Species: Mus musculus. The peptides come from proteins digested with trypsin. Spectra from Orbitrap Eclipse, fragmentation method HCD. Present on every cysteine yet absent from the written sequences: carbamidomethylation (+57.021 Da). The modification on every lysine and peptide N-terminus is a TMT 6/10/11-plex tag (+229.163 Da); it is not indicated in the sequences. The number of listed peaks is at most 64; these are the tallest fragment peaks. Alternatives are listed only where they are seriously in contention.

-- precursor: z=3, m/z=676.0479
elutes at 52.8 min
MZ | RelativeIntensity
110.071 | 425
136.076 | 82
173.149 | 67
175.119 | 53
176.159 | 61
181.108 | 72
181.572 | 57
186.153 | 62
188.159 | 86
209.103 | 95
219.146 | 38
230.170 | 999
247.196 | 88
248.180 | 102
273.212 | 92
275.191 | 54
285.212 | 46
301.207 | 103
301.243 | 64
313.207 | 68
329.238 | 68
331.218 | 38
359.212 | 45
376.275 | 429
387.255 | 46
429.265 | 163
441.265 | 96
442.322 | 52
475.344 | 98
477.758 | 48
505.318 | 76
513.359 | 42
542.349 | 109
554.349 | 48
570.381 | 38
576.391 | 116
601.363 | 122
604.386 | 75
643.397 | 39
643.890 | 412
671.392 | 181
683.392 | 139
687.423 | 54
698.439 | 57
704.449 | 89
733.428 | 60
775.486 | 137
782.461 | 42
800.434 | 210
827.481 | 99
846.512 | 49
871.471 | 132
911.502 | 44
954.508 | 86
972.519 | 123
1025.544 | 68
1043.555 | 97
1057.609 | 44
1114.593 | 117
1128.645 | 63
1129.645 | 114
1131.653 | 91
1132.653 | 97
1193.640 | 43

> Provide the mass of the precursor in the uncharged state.
From (m/z − 1.00728) × 3 we get 2025.122 Da.

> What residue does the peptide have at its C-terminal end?
Lysine, symbol K.

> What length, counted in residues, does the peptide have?
Its length is 15 residues.

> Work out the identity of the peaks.
376.275: y(1)+ +K
475.344: y(2)+ +V
576.391: y(3)+ +T
704.449: y(4)+ +Q
775.486: y(5)+ +A
301.207: b(1)+ +A
429.265: b(2)+ +Q
542.349: b(3)+ +L
671.392: b(4)+ +E
800.434: b(5)+ +E
871.471: b(6)+ +A
972.519: b(7)+ +T
1043.555: b(8)+ +A
1114.593: b(9)+ +A
687.423: y(4)-NH3+
954.508: b(7)-H2O+
1025.544: b(8)-H2O+
273.212: a(1)+
643.397: a(4)+
110.071: imm. H
230.170: tag ion

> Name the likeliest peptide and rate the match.
AQLEEATAAHAQTVK
Confidence: confident

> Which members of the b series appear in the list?
b1, b2, b3, b4, b5, b6, b7, b8 and b9.

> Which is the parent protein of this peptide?
Rootletin (Crocc, Q8CJ40), residues 1123 to 1137.

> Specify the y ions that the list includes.
y1, y2, y3, y4 and y5.